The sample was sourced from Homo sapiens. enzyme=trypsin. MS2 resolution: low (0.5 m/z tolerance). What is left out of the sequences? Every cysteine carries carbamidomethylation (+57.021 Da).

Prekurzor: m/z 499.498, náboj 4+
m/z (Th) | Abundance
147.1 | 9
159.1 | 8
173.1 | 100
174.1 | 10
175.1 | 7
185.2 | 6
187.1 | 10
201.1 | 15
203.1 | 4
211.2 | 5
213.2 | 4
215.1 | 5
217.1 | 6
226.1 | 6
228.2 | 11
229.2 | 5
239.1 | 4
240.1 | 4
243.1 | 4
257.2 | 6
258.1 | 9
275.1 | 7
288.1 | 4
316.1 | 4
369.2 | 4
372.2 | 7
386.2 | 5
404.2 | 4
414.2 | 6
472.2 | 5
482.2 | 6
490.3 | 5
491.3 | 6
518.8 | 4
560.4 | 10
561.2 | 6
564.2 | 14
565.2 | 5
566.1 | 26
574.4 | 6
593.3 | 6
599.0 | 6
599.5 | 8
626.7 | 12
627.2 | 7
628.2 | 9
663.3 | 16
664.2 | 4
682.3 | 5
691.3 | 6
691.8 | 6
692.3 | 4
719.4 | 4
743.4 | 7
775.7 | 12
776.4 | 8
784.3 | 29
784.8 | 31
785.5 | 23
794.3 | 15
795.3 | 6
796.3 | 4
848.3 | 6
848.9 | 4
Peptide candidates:
1. SLVKWESENKMVCEQK - firm, 99%
Modifications: only the fixed ones | Formula: C85H139N23O28S2 | Calculated mass: 1993.9601 Da | Intensity explained: 51% | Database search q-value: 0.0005 | Source protein: Cellular retinoic acid-binding protein 2 (CRABP2, P29373) | Organism: Homo sapiens
What each peak is:
147.1 y(1)
159.1 imm W
173.1 a(2)
201.1 b(2)
257.2 y(2)-H2O
258.1 y(2)-NH3
275.1 y(2)
404.2 y(3)
518.8 y(8)++
564.2 y(4)
565.2 y(4) iso1
566.1 y(13)+++
626.7 y(10)++
663.3 y(5)
664.2 y(5) iso1
691.3 y(11)++
743.4 b(6)
784.8 y(12)++
794.3 y(6)
795.3 y(6) iso1
848.3 y(13)++